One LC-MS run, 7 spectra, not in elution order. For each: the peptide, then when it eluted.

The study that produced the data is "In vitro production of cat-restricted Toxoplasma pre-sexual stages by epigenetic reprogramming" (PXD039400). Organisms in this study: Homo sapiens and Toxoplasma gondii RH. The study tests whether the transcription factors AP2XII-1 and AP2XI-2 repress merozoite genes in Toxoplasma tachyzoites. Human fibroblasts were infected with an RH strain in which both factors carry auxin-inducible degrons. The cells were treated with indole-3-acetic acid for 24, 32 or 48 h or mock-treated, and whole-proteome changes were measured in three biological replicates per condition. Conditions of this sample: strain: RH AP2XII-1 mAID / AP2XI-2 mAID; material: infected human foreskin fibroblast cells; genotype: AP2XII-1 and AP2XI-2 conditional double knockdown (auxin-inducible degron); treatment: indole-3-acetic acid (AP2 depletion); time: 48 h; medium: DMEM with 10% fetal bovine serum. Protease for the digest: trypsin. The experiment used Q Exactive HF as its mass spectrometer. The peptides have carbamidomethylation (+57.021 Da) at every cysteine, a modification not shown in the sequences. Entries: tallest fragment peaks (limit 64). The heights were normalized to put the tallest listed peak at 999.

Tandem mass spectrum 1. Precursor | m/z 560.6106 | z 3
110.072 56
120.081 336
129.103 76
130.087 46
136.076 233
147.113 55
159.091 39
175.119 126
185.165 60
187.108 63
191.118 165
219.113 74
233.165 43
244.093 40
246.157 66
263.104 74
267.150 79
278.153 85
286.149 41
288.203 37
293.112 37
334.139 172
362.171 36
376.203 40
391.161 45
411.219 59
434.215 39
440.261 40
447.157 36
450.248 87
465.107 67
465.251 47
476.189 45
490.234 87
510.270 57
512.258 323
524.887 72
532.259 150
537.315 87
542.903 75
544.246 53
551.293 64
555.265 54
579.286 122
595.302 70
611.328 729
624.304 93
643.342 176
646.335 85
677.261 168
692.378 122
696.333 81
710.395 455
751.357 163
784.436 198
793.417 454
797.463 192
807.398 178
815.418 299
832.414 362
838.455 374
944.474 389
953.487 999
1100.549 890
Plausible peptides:
1. AFDVFFDQVVHEAR [99%]
Annotation: 110.072 = Imm-H, 120.081 = Imm-F, 175.119 = y1, 191.118 = a2, 219.113 = b2, 244.093 = int DQ, 246.157 = y2, 263.104 = int FD, 334.139 = b3, 362.171 = int FDV, 391.161 = int FDQ, 411.219 = y7-NH3++, 490.234 = int FDQV, 512.258 = y4, 611.328 = y5, 692.378 = y6-H2O, 710.395 = y6, 838.455 = y7, 953.487 = y8, 1100.549 = y9
Retention time: 213.0 min

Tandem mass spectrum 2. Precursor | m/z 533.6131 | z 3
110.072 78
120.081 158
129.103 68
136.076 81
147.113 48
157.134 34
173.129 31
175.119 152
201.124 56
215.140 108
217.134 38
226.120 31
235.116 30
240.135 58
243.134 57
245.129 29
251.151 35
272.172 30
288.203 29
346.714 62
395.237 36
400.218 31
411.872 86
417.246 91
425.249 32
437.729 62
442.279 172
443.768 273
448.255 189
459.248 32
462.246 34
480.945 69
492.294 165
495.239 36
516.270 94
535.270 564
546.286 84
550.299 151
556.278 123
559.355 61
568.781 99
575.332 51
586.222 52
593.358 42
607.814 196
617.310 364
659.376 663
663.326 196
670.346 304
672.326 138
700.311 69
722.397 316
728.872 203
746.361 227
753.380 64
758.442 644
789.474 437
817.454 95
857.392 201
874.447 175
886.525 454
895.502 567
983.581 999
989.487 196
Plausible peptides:
1. AALEDGFHVLELER [99%]
Annotation: 110.072 = Imm-H, 120.081 = Imm-F, 175.119 = y1, 400.218 = y3-NH3, 417.246 = y3, 448.255 = y7++, 546.286 = y4, 550.299 = y9++, 607.814 = y10++, 659.376 = y5, 663.326 = y11-H2O++, 672.326 = y11++, 728.872 = y12++, 758.442 = y6, 895.502 = y7
Likely interfering peptide: LEGSLLPPPHIPGIR (3+), giving 243.134 = b2, 288.203 = y2, 442.279 = y4, 789.474 = y7, 886.525 = y8, 983.581 = y9
Retention time: 168.0 min

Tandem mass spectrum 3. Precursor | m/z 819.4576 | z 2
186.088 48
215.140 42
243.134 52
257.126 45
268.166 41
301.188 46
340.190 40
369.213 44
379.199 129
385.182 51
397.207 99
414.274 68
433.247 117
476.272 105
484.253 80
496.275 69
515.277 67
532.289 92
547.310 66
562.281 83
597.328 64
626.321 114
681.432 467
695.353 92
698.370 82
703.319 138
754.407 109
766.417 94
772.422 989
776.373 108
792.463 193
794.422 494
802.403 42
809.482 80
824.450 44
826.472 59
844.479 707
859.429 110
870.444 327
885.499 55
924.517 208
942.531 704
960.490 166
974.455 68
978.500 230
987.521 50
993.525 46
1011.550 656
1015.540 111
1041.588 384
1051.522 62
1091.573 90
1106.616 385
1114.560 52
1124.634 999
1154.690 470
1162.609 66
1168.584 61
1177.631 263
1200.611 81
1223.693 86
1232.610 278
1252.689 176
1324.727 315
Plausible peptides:
1. KGQFAYVPSLASLEK [85%]
2. ELATVLSDQPGLLGPK [5%]
Different peptides fit this precursor.
Annotation for the first candidate: 369.213 = int PSLA, 476.272 = y4, 532.289 = b5, 547.310 = y5, 695.353 = b6, 794.422 = b7, 826.472 = y8-H2O, 844.479 = y8, 960.490 = b9-H2O, 978.500 = b9, 1091.573 = b10, 1106.616 = y10, 1162.609 = b11, 1177.631 = y11, 1232.610 = b12-NH3, 1324.727 = y12
Retention time: 156.5 min

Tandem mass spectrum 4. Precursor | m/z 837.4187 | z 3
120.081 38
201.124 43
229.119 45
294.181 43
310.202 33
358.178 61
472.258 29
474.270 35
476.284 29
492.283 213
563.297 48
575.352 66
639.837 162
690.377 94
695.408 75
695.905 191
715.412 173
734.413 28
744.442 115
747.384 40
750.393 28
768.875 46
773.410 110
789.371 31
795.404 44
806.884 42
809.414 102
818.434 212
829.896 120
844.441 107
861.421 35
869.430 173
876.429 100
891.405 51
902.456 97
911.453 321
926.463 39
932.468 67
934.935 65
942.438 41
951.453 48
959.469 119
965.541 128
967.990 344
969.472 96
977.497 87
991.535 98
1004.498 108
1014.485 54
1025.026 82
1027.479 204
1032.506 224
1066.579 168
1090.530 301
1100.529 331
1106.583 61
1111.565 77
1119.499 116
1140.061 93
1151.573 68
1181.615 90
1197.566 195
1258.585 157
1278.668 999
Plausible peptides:
1. VPLFGGAMACDLPDTFKDVSTIR [99%]
Annotation: 120.081 = Imm-F, 472.258 = int PLFGG, 474.270 = y8-H2O++, 476.284 = y4, 575.352 = y5, 639.837 = y11++, 690.377 = y6, 773.410 = b8, 844.441 = b9, 869.430 = y15++, 934.935 = y16++, 965.541 = y8, 1027.479 = y19++, 1066.579 = y9, 1119.499 = b11, 1181.615 = y10, 1197.566 = y22-NH3++, 1278.668 = y11
Retention time: 260.3 min

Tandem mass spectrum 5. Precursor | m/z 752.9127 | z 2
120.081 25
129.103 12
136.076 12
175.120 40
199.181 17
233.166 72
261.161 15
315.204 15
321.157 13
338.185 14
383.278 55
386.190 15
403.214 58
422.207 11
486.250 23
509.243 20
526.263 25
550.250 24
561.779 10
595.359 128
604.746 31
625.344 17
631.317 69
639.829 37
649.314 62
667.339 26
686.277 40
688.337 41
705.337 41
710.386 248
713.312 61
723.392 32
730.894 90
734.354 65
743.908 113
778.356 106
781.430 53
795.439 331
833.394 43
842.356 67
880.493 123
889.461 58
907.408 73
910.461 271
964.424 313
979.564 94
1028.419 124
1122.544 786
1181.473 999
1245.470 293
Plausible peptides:
1. LLRPDDAVVSTYR [99%]
Annotation: 136.076 = Imm-Y, 175.120 = y1, 199.181 = a2, 321.157 = y2-NH3, 338.185 = y2, 383.278 = b3, 422.207 = y3-NH3, 509.243 = y4-NH3, 526.263 = y4, 561.779 = y10++, 595.359 = b5, 631.317 = y11-NH3++, 639.829 = y11++, 710.386 = b6, 743.908 = precursor-H2O++, 781.430 = b7, 795.439 = y7, 880.493 = b8, 910.461 = y8, 979.564 = b9, 1122.544 = y10
Likely interfering peptide: FIGCGEEYM(ox)PMR (2+), giving 261.161 = b2, 403.214 = y3, 550.250 = y4, 713.312 = y5, 842.356 = y6, 1028.419 = y8, 1245.470 = y10
Retention time: 65.6 min

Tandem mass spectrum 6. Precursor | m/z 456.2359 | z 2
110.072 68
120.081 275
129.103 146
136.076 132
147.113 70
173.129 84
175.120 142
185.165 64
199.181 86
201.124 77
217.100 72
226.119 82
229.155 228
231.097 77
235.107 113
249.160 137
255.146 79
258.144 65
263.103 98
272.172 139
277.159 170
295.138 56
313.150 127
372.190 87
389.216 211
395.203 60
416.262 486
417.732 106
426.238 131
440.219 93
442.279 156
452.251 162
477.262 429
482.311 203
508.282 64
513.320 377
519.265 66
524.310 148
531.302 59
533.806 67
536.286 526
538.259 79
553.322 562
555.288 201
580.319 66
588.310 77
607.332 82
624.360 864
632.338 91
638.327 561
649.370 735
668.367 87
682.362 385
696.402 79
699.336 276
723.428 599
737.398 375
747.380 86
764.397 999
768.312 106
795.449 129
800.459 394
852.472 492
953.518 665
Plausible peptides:
1. FDLFNQK [99%]
Annotation: 120.081 = Imm-F, 129.103 = y1-H2O, 147.113 = y1, 235.107 = a2, 258.144 = y2-NH3, 263.103 = b2, 372.190 = y3-NH3, 389.216 = y3, 536.286 = y4, 632.338 = y5-NH3, 649.370 = y5, 764.397 = y6
Retention time: 98.7 min

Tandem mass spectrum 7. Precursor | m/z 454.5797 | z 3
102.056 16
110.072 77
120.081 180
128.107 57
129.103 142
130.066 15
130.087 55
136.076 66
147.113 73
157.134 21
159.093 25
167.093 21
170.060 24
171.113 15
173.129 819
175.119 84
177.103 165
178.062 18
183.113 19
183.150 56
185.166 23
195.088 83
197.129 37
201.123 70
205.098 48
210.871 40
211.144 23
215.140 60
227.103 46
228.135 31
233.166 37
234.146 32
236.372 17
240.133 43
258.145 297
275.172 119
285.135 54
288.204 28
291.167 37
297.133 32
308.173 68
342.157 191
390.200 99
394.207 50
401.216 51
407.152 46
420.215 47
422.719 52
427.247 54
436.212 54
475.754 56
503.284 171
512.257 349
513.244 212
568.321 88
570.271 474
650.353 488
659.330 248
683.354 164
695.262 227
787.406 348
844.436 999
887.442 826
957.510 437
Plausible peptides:
1. SIGFIGHFLDQK [99%]
Annotation: 110.072 = Imm-H, 120.081 = Imm-F, 129.103 = y1-H2O, 130.087 = y1-NH3, 147.113 = y1, 167.093 = int GH-CO, 171.113 = int IG, 173.129 = a2, 177.103 = int GF-CO, 183.113 = b2-H2O, 195.088 = int GH, 201.123 = b2, 205.098 = int GF, 240.133 = b3-H2O, 258.145 = b3, 275.172 = y2, 285.135 = int HF, 308.173 = int IGH, 342.157 = int GHF, 390.200 = y3, 394.207 = y6++, 422.719 = y7++, 503.284 = y4, 513.244 = int HFLD, 650.353 = y5, 787.406 = y6, 844.436 = y7, 957.510 = y8
Retention time: 179.2 min